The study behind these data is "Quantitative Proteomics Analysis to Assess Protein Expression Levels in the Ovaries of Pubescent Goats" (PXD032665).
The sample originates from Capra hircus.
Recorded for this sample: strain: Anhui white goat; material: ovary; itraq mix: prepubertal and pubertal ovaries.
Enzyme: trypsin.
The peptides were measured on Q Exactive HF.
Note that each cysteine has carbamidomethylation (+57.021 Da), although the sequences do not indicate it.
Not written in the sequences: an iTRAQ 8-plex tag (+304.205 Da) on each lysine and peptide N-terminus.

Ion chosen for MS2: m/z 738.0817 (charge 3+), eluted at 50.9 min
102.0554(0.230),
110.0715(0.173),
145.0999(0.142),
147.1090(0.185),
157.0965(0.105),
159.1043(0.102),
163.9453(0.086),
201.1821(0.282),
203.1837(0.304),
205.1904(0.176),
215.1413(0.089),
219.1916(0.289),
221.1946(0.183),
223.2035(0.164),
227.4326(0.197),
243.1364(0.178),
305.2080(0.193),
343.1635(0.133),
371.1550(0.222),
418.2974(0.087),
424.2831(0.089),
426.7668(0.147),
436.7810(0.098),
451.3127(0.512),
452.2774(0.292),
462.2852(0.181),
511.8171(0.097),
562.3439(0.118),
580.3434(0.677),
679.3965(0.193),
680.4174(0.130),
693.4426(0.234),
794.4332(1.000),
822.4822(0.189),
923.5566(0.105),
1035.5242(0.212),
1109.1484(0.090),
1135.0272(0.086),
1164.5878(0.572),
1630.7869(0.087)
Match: FQVDPSGEIIELEK, confident
Mass error: -0.7 ppm | Share of listed intensity explained: 55% | Bonds covered: 9 of 13 | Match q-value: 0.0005 | Measured neutral mass: 2211.223 Da
Ions assigned: 102.0554 [imm(E)]; 305.2080 [tag ion]; 371.1550 [internal-PSGE]; 424.2831 [a1]; 451.3127 [y1]; 452.2774 [b1]; 562.3439 [y2-H2O]; 580.3434 [b2]; 679.3965 [b3]; 693.4426 [y3]; 794.4332 [b4]; 822.4822 [y4]; 1035.5242 [b7]; 1164.5878 [b8]